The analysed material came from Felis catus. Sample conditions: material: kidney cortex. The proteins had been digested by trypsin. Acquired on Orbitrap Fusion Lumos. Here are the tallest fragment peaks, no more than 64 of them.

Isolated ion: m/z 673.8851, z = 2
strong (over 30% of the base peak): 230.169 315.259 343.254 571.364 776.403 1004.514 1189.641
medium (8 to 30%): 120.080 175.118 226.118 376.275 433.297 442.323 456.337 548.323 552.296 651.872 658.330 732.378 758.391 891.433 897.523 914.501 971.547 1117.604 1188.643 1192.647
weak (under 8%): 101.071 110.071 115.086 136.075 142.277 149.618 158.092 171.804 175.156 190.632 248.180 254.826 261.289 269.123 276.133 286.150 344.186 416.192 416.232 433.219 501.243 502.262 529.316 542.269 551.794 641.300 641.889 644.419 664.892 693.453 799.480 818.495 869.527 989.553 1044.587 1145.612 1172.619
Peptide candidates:
1) [+229.1629]-IIDTPQFQR [confident, 99%]
Elemental formula: C58[13C]4H100N15[15N]O17
Precursor error: -0.0 ppm
Matched intensity: 57%
Backbone bonds with an ion: 6 of 8
Protein match: Deoxynucleoside triphosphate triphosphohydrolase SAMHD1 (SAMHD1, A0ABI8AJ15)
Taxon: Felis catus
Residues whose order the peaks leave open: T4-Q6
Fragment ions: imm(Q) at 101.07 | imm(F) at 120.08 | y1-NH3 at 158.09 | y1 at 175.12 | int. PQ at 226.12 | cleaved tag at 230.17 | int. QF at 276.13 | y2-NH3 at 286.15 | a1 at 315.26 | b1 at 343.25 | y3-NH3 at 433.22 | b2 at 456.34 | int. PQFQ at 501.24 | b3 at 571.36 | y5-NH3 at 658.33 | y6-H2O at 758.39 | y6 at 776.40 | a6 at 869.53 | y7 at 891.43 | b6 at 897.52 | y8 at 1004.51 | b7 at 1044.59